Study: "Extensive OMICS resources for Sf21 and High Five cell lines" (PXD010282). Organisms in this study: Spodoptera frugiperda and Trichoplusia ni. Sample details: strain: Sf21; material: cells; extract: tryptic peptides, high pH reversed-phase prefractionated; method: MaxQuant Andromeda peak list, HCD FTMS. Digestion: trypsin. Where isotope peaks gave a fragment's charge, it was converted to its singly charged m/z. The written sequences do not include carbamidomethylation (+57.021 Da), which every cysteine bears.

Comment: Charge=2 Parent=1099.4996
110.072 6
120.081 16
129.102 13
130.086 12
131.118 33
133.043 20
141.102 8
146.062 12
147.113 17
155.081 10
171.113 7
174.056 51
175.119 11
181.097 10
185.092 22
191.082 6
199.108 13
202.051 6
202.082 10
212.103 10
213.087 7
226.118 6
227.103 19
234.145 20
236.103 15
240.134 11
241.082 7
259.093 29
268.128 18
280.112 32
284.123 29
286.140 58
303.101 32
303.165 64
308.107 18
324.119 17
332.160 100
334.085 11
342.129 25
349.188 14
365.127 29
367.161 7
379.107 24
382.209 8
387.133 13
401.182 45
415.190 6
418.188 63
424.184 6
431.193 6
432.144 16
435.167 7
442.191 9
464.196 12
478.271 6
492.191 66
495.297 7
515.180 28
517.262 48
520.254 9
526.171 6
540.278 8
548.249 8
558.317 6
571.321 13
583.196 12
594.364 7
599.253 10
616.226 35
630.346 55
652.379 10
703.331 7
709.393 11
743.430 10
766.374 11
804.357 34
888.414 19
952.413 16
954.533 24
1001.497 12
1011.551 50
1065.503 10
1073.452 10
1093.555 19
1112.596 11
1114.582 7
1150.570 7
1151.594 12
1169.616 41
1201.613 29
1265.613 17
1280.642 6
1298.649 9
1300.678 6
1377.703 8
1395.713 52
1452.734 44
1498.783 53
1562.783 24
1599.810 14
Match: [+42.0106]-M[+15.9949]DETTPTVSLISCM[+15.9949]HFVR
Match confidence: high, 90%
Alternatives: nothing close
Mods: acetylation on the N-terminus, oxidation on M1 and oxidation on M14
Molecular formula: C92H148N24O32S3
Calculated mass: 2196.9854 Da
Precursor mass error: -0.3 ppm
Matched intensity: 13%
Bond coverage: 6 of 17
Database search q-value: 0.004
Protein match: Periodic tryptophan protein 1 homolog (LOC113492936, A0A7E5VDU5)
Protein positions: 1-18
Taxon: Trichoplusia ni
Precursor neutral mass: 2196.985 Da
Stretches of unproven order: M1-T5, P6-V8, S9-L10, S12-M14, H15-V17
Ion assignments:
- 1498.783: y(13)-CH4SO
- 1201.613: y(10)-CH4SO
- 1562.783: y(13)
- 133.043: imm(C(cam))
- 888.414: y(7)-CH4SO
- 1265.613: y(10)
- 120.081: imm(F)
- 952.413: y(7)
- 1001.497: y(8)-CH4SO
- 175.119: y(1)
- 1065.503: y(8)
- 241.082: b(2)-CH4SO
- 1114.582: y(9)-CH4SO
- 110.072: imm(H)
- 1300.678: y(11)-CH4SO
- 558.317: y(4)